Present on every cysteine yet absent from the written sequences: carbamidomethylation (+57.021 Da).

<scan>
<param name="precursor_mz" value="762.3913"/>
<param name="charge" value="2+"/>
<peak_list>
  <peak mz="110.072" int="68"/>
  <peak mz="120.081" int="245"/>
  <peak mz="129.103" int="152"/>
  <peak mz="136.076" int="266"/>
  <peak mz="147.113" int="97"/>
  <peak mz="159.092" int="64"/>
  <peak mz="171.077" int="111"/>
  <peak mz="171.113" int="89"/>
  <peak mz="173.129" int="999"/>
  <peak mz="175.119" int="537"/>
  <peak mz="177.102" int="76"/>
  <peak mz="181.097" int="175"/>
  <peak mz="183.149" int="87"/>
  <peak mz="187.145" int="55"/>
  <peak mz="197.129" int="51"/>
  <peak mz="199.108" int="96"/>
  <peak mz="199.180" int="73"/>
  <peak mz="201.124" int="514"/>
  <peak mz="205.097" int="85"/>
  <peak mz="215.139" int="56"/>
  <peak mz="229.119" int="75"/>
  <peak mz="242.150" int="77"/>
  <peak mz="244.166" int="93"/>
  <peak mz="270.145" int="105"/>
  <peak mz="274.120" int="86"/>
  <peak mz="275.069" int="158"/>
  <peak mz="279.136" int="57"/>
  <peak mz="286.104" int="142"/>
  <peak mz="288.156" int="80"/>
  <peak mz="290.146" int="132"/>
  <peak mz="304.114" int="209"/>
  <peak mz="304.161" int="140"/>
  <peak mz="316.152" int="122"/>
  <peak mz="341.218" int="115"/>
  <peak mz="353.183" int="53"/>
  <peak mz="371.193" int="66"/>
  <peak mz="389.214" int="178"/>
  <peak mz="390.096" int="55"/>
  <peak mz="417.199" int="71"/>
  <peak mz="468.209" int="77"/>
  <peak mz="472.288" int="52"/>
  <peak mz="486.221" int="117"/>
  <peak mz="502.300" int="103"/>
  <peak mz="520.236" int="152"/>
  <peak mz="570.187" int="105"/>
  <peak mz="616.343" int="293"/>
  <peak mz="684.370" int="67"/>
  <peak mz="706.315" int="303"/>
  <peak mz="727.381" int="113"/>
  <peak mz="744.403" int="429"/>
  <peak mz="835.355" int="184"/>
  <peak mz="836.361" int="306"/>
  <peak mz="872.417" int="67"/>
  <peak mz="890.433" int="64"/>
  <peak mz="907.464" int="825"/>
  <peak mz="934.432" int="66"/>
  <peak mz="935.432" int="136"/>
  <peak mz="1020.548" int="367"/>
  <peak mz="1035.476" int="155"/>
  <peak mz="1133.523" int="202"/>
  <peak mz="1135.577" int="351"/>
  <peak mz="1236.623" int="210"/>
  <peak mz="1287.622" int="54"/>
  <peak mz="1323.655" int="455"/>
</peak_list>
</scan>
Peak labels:
- 173.129: a2+
- 907.464: y7+
- 175.119: y1+
- 201.124: b2+
- 1323.655: y11+
- 744.403: y6+
- 1020.548: y8+
- 616.343: y5+
- 136.076: imm. Y
- 1236.623: y10+
- 304.114: STD internal
- 389.214: y3+
- 286.104: STD-H2O internal
- 290.146: y2+
- 486.221: b5-H2O+
- 727.381: y6-NH3+
- 270.145: b3-H2O+
- 502.300: y4+
- 288.156: b3+
- 229.119: DL internal
- 417.199: LSTD internal
- 371.193: b4-H2O+
- 890.433: b8-H2O+
Putative peptide: SLSTDLYQNLVDR
How sure: high, 99%
Mods: none | Bonds covered: 10 of 12 | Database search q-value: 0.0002 | Protein: arginyltransferase (SMACR_12593, A0A8S8ZGI7) | Position in protein: 54-66 | Observed mass: 1522.768 Da | Stretches of unproven order: S1-L2, T4-D5

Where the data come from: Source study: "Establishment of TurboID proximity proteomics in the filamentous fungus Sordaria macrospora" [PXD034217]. Sample species: Sordaria macrospora. The sample: material: mycelium; medium: Sordaria Westergaard's medium with 50 nM biotin and 40 mg/L arginine; time: 4 days growth; treatment: biotin boost 10 µM, 30 min; extract: biotin affinity purification (Strep-Tactin). Protein digestion was performed with trypsin. Instrument used: Q Exactive HF. The software merged each recognised isotope cluster into one peak at charge 1.